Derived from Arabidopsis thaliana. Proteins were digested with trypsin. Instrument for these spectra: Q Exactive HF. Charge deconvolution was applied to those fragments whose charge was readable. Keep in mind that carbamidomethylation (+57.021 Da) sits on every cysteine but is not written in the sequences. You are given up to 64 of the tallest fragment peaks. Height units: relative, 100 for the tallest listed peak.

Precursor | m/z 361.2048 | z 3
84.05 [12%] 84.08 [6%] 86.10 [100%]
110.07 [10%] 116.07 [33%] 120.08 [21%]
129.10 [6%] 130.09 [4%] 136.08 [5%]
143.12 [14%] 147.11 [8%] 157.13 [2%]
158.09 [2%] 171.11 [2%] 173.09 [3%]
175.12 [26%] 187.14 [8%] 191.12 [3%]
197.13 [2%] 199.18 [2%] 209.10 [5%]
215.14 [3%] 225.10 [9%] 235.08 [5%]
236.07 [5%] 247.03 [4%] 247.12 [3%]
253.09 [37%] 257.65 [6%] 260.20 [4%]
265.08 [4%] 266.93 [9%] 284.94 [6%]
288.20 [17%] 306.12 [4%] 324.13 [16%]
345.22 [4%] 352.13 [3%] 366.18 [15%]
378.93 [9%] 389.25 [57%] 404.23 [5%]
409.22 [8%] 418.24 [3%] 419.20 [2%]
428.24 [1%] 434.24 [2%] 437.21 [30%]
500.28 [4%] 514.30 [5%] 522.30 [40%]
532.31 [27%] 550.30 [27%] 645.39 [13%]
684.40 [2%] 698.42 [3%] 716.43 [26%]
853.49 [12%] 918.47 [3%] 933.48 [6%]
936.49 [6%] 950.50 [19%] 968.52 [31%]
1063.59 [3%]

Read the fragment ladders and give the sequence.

Precursor m/z 361.2048 at 3+ works out to 1080.593 Da neutral mass.

y-ion ladder, read starting at the C-terminus, from H2O plus a proton (19.018):
y1 175.12: +156.10 = R
y2 288.20: +113.08 = L/I
y3 389.25: +101.05 = T
y4 532.31: +143.06 = E(+14.02)
y5 645.39: +113.08 = L/I
y6 716.43: +71.04 = A
y7 853.49: +137.06 = H
y8 968.52: +115.03 = D
From the last y ion to the whole peptide (MH+): 113.08 = L/I

Reading from the N-terminal end, the b series starts at a proton (1.007):
b? 366.18: +365.17 = a gap of unknown composition
b? 437.21: +71.03 = A
b? 550.30: +113.09 = L/I

Peptide matched to the spectrum: IDHALE[Methyl]TIR, computed mass 1080.593 Da. Note that the steps do not separate L from I.

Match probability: 90%
What each peak is:
86.10: immonium L/I
110.07: immonium H
158.09: y1-NH3
175.12: y1
187.14: TI-CO internal
197.13: TI-H2O internal
209.10: HA internal
215.14: TI internal
225.10: DH-CO internal
253.09: DH internal
257.65: y4-H2O++
288.20: y2
324.13: DHA internal
366.18: b3
389.25: y3
409.22: a4
418.24: y7-H2O++
419.20: b4-H2O
437.21: b4
514.30: y4-H2O
522.30: a5
532.31: y4
550.30: b5
645.39: y5
698.42: y6-H2O
716.43: y6
853.49: y7
950.50: y8-H2O
968.52: y8